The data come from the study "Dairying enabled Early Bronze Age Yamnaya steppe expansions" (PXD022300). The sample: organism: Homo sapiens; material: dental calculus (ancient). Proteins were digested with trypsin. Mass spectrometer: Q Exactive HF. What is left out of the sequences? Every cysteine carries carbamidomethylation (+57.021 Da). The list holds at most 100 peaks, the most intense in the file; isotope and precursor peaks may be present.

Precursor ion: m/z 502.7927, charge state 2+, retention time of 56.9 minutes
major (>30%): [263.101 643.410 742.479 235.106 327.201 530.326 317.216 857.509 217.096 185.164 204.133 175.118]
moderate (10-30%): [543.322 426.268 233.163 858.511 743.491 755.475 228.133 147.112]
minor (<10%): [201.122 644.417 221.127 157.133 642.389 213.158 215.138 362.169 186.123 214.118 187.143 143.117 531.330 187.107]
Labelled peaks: b2 at 263.101, y6 at 643.410, y7 at 742.479, a2 at 235.106, int VIN at 327.201, y5 at 530.326, y3 at 317.216, y8 at 857.509, int VI-CO at 185.164, y2 at 204.133, int VINV at 426.268, y8 iso1 at 858.511, int IN at 228.133, y1 at 147.112, y6 iso1 at 644.417, int VI at 213.158, b3 at 362.169, y2-H2O at 186.123, int NV at 214.118, y5 iso1 at 531.330, y2-NH3 at 187.107
Potential peptides:
#1 FDVINVIGK, 0.99
Calculated mass: 1003.5702 Da; Cleavages seen: 7 of 8; Order not fixed by the main ion series: N5-V6